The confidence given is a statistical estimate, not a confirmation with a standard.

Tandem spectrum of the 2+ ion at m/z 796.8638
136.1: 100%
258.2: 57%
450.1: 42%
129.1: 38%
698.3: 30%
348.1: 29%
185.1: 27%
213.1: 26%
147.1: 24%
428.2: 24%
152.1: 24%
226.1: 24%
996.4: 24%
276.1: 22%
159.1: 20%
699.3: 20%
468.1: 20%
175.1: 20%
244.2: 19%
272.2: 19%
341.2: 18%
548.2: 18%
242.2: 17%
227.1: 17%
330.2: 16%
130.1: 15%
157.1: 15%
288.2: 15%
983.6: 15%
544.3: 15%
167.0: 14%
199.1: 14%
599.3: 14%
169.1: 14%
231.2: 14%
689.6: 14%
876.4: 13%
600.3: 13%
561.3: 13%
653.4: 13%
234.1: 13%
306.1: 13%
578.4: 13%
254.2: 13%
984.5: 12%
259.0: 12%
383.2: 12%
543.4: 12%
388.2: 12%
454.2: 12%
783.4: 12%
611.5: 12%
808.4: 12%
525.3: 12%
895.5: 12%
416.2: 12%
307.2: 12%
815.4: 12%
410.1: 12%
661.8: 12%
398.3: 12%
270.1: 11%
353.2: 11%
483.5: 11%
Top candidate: TGVIQTSTEQS(+79.97)FSK [0.60] / TGVIQTST(+79.97)EQSFSK [0.15] / TGVIQTSTEQSFS(+79.97)K [0.10] / TGVIQTS(+79.97)TEQSFSK [0.05]
Taxon: Mus musculus
Peak annotations, assuming the first: 129.1: y1-18 | 147.1: y1 | 159.1: b2 | 234.1: y2 | 258.2: b3 | 353.2: b4-18 | 450.1: y4-98 | 548.2: y4 | 578.4: y5-98 | 808.4: y7-98 | 895.5: y8-98 | 996.4: y9-98

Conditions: The material is from Mus musculus. The instrument used was Orbitrap Fusion Lumos. Fragment masses are of low resolution, good to about 0.5 m/z.